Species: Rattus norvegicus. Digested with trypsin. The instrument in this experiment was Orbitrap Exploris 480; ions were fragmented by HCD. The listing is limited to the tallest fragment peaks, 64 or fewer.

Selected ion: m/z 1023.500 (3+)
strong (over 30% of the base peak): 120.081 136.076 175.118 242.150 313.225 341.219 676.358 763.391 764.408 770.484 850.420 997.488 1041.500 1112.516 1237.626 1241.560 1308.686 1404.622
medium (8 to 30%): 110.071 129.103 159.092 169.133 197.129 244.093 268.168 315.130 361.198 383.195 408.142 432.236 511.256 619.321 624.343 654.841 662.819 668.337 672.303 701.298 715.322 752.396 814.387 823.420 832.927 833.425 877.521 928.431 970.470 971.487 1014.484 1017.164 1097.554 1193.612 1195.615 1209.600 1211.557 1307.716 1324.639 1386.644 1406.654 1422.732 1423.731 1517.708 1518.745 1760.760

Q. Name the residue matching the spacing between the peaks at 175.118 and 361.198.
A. The spacing comes out at 186.080. That corresponds to tryptophan (W), residue mass 186.079.

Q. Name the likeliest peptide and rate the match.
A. LAGVPDAQAM(ox)APVADQLYEDFSSPFAWR
Confidence in the match: strong

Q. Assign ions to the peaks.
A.
676.358,y(5)
1404.622,y(11)
850.420,y(7)
763.391,y(6)
1041.500,b(11)
1241.560,y(10)
1112.516,y(9)
997.488,y(8)
341.219,b(4)
136.076,imm Y
313.225,a(4)
242.150,b(3)
175.118,y(1)
120.081,imm F
1237.626,b(13)
1406.654,b(15)-NH3
315.130,DAQ internal
361.198,y(2)
383.195,VPDA internal
970.470,b(10)
624.343,b(7)
752.396,b(8)
1014.484,y(17)²⁺
169.133,VP-CO internal
1517.708,y(12)
408.142,YED internal
244.093,DQ internal
197.129,VP internal
432.236,y(3)
814.387,y(13)-H2O²⁺
268.168,APV internal
159.092,imm W

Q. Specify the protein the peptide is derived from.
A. Haloacid dehalogenase-like hydrolase domain-containing protein 3 (Hdhd3, A6J7V3), residues 85 to 112.

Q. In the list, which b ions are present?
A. b3, b4, b7, b8, b10, b11 and b13.

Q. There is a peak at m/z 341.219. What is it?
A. mz=341.219; ion=b(4); description=the first 4 residues (LAGV), charge 1+